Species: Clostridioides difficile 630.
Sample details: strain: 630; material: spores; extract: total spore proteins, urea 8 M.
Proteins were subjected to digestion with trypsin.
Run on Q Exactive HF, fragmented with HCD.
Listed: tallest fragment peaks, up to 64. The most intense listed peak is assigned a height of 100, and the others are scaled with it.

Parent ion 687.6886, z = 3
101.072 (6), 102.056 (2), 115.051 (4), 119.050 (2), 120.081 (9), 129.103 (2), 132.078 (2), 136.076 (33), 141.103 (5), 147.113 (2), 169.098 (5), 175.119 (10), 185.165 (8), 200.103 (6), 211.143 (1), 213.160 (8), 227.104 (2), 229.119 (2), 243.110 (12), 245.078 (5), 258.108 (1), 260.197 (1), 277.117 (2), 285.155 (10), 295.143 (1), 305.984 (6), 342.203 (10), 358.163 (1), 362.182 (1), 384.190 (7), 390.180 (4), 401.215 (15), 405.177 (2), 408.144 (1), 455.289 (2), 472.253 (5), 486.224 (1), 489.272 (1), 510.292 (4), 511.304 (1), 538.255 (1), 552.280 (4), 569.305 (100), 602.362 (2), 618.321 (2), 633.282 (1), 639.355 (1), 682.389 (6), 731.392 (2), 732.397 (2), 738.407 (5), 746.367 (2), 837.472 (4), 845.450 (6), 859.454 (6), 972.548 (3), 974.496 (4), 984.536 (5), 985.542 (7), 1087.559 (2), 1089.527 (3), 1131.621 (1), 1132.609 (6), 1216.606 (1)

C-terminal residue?
R, that is, arginine.

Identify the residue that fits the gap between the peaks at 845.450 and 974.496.
The gap comes to 129.046. The residue that fits is glutamate (E), residue mass 129.043.

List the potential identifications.
IVELFEQIDEYIPAPER (confidence 0.99)

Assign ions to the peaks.
y5 at 569.305, imm. Y at 136.076, y3 at 401.215, y5++ at 285.155, y1 at 175.119, b3 at 342.203, imm. F at 120.081, a2 at 185.165, b2 at 213.160, y3-NH3 at 384.190, y7 at 845.450, b7 at 859.454, y6 at 682.389, imm. Q at 101.072, int(DE) at 245.078, y4 at 472.253, int(PA) at 169.098, int(PA-CO) at 141.103, y8 at 974.496, y5-NH3 at 552.280, b8 at 972.548, y9 at 1089.527, b4 at 455.289, int(PE) at 227.104, int(FE) at 277.117, int(VE) at 229.119, int(FEQ) at 405.177, b6 at 731.392, b9 at 1087.559, imm. E at 102.056, b5 at 602.362, int(VELF) at 489.272, b10 at 1216.606, int(IP) at 211.143, int(IDE) at 358.163, int(EQ) at 258.108, int(DEY) at 408.144